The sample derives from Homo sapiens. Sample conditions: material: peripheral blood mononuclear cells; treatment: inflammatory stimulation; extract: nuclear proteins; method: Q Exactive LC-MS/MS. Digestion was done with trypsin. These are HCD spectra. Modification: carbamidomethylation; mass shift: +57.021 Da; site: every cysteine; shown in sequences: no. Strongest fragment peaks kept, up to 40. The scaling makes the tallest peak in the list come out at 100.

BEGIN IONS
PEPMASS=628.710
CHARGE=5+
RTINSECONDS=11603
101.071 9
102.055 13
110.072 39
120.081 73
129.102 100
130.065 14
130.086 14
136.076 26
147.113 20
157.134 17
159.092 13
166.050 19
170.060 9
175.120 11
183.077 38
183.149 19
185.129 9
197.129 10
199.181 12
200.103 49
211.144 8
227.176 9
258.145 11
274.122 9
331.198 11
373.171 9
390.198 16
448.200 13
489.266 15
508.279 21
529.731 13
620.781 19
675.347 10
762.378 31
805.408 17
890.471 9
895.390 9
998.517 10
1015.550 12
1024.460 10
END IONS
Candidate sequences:
* AQLADSFHLQQFFRDSDELKSWVNEK as its M+1 isotope [50%]
* AQLADSFHLQ(deam)QFFRDSDELKSWVNEK [20%]
* AQLADSFHLQQ(deam)FFRDSDELKSWVNEK [20%]
Protein match: Spectrin alpha chain, non-erythrocytic 1 (SPTAN1, Q13813) | Location: 567-592 | Neutral mass: 3138.514 Da (M+1 peak)
Ions assigned, taking the likeliest candidate: 101.071 is imm Q, 102.055 is imm E, 110.072 is imm H, 120.081 is imm F, 129.102 is y1-H2O, 130.086 is y1-NH3, 147.113 is y1, 157.134 is int LA-CO, 159.092 is imm W, 183.077 is b2-NH3, 185.129 is int LA, 200.103 is b2, 258.145 is y2-H2O, 373.171 is y3-NH3, 390.198 is y3, 489.266 is y4, 675.347 is y5, 762.378 is y6, 890.471 is y7